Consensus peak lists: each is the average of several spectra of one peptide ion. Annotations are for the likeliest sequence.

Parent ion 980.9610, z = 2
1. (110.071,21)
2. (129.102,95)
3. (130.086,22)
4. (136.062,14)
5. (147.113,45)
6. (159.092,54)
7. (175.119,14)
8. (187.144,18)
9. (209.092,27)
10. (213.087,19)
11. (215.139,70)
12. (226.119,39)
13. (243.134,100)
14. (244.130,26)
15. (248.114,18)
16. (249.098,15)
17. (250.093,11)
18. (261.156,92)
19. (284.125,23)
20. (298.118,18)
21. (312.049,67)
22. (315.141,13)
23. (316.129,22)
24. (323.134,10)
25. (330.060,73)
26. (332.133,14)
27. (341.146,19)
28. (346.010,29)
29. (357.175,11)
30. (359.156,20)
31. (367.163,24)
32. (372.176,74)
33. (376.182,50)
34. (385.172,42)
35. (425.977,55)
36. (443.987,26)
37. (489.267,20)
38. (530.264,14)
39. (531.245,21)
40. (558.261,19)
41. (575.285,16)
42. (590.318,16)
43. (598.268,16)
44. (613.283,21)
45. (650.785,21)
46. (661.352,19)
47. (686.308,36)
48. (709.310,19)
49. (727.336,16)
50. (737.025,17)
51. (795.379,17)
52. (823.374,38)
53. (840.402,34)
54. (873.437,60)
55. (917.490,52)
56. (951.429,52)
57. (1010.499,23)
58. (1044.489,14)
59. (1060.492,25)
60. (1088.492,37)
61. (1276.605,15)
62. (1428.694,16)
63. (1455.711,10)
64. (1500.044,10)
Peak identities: immonium H (110.071) | y1-H2O (129.102) | y1-NH3 (130.086) | y1 (147.113) | immonium W (159.092) | PD internal (213.087) | a2 (215.139) | b2 (243.134) | y2-NH3 (244.130) | y2 (261.156) | PDA internal (284.125) | EW-H2O internal (298.118) | WQ internal (315.141) | EW internal (316.129) | y3-NH3 (359.156) | b3 (372.176) | y3 (376.182) | PDAT internal (385.172) | y4 (489.267) | a4 (530.264) | QHQH internal (531.245) | b4 (558.261) | y5 (590.318) | PDATLD internal (613.283) | b10++ (650.785) | y6 (661.352) | b5 (686.308) | y13++ (795.379) | b6 (823.374) | y8 (873.437) | b7 (951.429) | y9 (1010.499) | a8 (1060.492) | b8 (1088.492)
First choice: LEEWQHQHPDATLDNK
Confidence in the match: confident
Other possibilities: none in contention
Formula: C85H125N25O29 | Calculated mass: 1959.9075 Da | Cleavages seen: 13 of 15 | Species: Escherichia coli

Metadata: Species: Escherichia coli. Precursors were fragmented using HCD.